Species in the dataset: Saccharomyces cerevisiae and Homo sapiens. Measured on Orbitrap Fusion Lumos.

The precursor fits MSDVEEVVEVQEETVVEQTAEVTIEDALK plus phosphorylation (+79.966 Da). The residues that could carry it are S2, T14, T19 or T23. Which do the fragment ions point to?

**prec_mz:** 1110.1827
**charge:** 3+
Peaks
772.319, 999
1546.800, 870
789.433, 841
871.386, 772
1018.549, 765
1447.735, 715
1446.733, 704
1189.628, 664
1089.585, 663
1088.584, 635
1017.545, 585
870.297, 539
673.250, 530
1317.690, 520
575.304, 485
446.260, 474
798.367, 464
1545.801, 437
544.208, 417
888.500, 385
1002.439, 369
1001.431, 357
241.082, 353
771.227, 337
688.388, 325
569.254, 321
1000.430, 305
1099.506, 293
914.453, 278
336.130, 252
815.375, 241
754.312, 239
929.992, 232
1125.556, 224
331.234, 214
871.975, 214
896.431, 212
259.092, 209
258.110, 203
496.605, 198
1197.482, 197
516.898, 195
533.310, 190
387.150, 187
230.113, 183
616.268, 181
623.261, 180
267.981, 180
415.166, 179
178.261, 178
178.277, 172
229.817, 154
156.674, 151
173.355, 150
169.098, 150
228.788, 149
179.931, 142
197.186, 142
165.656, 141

The modification lies on S2, hence MS(ph)DVEEVVEVQEETVVEQTAEVTIEDALK. On the basis of b6 at 771.227, b7 at 870.297 and b10 at 1197.482, the site that fits is S2, not T14. Placement on S2 fits b7 at 870.297, y11 at 1189.628 and y13 at 1446.733; placement on T19 does not. A fit to y7 at 789.433, y11 at 1189.628 and y13 at 1446.733 is obtained with S2 and not with T23.

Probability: 99%
What each peak is: 772.319 = b7-H3PO4, 789.433 = y7, 871.386 = b8-H3PO4, 1447.735 = y13 isotope, 1446.733 = y13, 1189.628 = y11, 1089.585 = y10 isotope, 1088.584 = y10, 1017.545 = y9, 870.297 = b7, 673.250 = b6-H3PO4, 1317.690 = y12, 575.304 = y5, 446.260 = y4, 1545.801 = y14, 544.208 = b5-H3PO4, 888.500 = y8, 1002.439 = b9-H3PO4 2nd isotope, 1001.431 = b9-H3PO4 isotope, 241.082 = internal-EE-H2O, 771.227 = b6, 688.388 = y6, 1000.430 = b9-H3PO4, 1099.506 = b10-H3PO4, 331.234 = y3, 259.092 = internal-EE, 258.110 = internal-QE, 1197.482 = b10, 387.150 = internal-QEE, 230.113 = internal-QT, 415.166 = b4-H3PO4